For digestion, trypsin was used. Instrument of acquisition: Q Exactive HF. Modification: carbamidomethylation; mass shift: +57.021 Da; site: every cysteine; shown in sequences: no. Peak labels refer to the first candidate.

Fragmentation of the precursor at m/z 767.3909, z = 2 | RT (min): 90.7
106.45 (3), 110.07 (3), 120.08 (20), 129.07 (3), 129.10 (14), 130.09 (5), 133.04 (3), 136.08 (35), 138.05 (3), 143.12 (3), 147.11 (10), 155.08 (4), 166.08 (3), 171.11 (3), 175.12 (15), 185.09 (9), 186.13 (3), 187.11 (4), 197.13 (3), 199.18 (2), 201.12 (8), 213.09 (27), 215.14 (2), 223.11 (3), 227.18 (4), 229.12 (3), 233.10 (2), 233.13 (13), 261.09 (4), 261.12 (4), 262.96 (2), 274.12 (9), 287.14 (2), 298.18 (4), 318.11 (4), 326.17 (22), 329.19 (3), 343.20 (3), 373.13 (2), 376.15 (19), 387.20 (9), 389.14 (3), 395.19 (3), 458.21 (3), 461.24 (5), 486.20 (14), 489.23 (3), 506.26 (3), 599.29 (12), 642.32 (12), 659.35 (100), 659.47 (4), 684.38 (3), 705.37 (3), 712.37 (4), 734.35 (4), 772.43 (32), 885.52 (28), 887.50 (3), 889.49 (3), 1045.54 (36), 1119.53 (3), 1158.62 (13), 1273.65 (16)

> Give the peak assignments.
imm C(cam) (133.04), imm Y (136.08), y1 (175.12), internal PS (185.09), internal LL-CO (199.18), internal DL-CO (201.12), internal PD (213.09), internal LL (227.18), internal DL (229.12), a2 (233.13), b2 (261.12), internal LC (274.12), internal SAQ (287.14), internal LPS (298.18), internal PDL (326.17), b3 (376.15), y3-NH3 (387.20), internal DLC (389.14), a4 (461.24), internal PDLC (486.20), b4 (489.23), internal PDLCL (599.29), y6-NH3 (642.32), y6 (659.35), internal PDLCLL (712.37), y7 (772.43), y8 (885.52), y9 (1045.54), y10 (1158.62), y11 (1273.65)

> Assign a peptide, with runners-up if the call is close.
YPDLCLLPSAQTR (99%)

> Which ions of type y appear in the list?
y1, y6, y7, y8, y9, y10 and y11.

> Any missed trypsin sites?
Zero missed sites.

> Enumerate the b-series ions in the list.
b2, b3 and b4.